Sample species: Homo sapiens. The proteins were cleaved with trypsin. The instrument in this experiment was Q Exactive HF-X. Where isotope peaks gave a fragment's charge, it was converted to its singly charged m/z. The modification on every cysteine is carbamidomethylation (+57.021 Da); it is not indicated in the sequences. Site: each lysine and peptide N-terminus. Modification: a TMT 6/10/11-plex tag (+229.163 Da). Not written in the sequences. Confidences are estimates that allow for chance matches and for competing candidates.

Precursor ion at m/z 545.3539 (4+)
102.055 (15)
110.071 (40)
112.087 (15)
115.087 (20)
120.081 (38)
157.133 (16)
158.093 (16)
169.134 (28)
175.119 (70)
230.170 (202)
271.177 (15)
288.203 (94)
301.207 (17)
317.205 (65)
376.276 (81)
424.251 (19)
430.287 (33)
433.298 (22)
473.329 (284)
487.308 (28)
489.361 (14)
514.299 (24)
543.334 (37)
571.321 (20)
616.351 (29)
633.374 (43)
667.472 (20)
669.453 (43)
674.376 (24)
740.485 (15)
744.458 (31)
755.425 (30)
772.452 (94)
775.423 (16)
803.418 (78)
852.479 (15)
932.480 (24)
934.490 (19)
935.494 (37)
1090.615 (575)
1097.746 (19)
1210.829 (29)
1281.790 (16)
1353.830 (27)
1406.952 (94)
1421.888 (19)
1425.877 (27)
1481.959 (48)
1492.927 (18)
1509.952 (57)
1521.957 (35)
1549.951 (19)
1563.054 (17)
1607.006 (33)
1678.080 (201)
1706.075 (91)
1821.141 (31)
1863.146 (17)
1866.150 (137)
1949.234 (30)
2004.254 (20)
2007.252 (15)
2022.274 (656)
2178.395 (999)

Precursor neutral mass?
Using (m/z − 1.00728) × 4, the mass is 2177.386 Da.

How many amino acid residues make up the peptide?
14 residues long.

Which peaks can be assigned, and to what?
102.055: immonium E | 112.087: immonium R-NH3 | 230.170: cleaved tag | 317.205: b1 | 376.276: y1 | 430.287: b2 | 473.329: y2 | 487.308: b3 | 616.351: b4 | 667.472: internal PVLK | 669.453: y4 | 740.485: y5 | 744.458: a5 | 755.425: b5-NH3 | 772.452: b5 | 852.479: b6-NH3 | 1097.746: y6 | 1210.829: y7 | 1406.952: y9 | 1421.888: b9-NH3 | 1481.959: a10 | 1492.927: b10-NH3 | 1509.952: b10 | 1563.054: y10 | 1607.006: b11 | 1678.080: a12 | 1706.075: b12 | 2178.395: parent

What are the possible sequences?
SIGERPVLKAPVPK - 99%

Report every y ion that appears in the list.
y1, y2, y4, y5, y6, y7, y9 and y10.